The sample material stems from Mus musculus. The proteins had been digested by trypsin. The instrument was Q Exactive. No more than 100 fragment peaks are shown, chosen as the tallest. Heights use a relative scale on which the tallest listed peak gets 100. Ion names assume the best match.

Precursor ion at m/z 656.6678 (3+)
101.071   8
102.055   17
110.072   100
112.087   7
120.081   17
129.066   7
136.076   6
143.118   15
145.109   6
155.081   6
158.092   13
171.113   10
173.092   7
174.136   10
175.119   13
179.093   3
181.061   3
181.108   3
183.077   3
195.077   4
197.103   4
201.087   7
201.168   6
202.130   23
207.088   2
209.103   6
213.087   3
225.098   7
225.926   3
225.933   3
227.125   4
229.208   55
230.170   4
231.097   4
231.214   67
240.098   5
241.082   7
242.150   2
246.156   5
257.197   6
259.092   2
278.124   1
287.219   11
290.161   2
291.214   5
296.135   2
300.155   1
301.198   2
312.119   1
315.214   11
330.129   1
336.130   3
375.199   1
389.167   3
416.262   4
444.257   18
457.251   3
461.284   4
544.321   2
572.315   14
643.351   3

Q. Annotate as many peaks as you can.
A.
175.119,y(1)
246.156,y(2)
375.199,y(3)
202.130,b(1)
315.214,b(2)
444.257,b(3)
572.315,b(4)
643.351,b(5)
158.092,y(1)-NH3
174.136,a(1)
287.219,a(2)
416.262,a(3)
544.321,a(4)
242.150,int(AVA)
278.124,int(SHA-H2O)
296.135,int(SHA)
300.155,int(VAE)
312.119,int(AEE-H2O)
330.129,int(AEE)
101.071,Imm-Q
102.055,Imm-E
110.072,Imm-H
112.087,Imm-R-NH3
145.109,whole tag

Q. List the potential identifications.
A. [iTRAQ4plex]-GIEQAVQSHAVAEEEAR, 99%

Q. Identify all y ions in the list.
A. y1, y2 and y3.

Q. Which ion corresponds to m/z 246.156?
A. The ion observed at m/z 246.156 is y(2). It represents the last 2 residues (AR), charge 1+.

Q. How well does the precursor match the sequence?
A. Calculation gives m/z 656.6683, hence an error of -0.7 ppm.